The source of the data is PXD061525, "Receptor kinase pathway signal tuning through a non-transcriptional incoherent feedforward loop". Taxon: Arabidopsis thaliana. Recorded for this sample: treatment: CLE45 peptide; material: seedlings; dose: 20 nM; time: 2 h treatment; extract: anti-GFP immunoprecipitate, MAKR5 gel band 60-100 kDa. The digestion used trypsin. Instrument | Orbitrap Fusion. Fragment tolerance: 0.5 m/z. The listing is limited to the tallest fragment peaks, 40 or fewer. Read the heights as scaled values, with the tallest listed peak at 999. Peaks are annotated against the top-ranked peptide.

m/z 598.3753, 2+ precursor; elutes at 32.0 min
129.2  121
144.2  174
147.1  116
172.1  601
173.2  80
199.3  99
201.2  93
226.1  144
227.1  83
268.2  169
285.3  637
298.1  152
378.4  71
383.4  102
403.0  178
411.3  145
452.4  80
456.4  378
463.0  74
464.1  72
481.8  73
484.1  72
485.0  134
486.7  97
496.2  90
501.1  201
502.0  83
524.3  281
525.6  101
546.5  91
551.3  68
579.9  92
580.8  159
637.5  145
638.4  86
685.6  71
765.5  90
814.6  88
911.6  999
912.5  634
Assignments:
  147.1 y1 +K
  685.6 y6
  814.6 y7 +E
  911.6 y8 +P
  456.4 y8 2+
  172.1 b2 +NG
  285.3 b3 +L
  525.6 b10 2+
  268.2 b3-NH3
  144.2 a2
  912.5 y8 isotope
Matches:
1. NGLPEAILIKK, 99%
Mods: none
Intensity explained: 55%
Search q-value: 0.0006
Order not fixed by the main ion series: N1-G2, A6-K10